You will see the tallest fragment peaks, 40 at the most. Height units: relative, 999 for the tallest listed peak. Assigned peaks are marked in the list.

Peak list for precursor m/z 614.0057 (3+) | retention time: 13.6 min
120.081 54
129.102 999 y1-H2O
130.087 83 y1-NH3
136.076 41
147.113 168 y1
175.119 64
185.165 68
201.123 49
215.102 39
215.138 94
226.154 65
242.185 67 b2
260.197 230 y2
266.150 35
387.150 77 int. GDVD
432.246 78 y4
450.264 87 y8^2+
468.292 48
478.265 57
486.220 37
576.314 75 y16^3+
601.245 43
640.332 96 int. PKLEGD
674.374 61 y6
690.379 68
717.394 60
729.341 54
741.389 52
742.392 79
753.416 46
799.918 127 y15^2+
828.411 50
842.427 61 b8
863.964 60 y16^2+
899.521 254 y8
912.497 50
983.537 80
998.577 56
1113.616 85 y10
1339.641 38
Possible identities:
  IKGDVDVDVPKLEGDLK - 99%
Formula: C81H138N20O28
Calculated mass: 1838.9989 Da
Precursor error: -2.0 ppm
Share of listed intensity explained: 66%
Backbone bonds with an ion: 9 of 16
Neutral mass: 1838.995 Da
Residues whose order the peaks leave open: G3-V7, P10-K11, L12-E13, G14-D15

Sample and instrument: Single run from the rat cardiomyoblast cell line H9c2, labelled GA. Conditions of this sample: strain: H9c2. The digesting enzyme was trypsin. Fragmentation mode: HCD.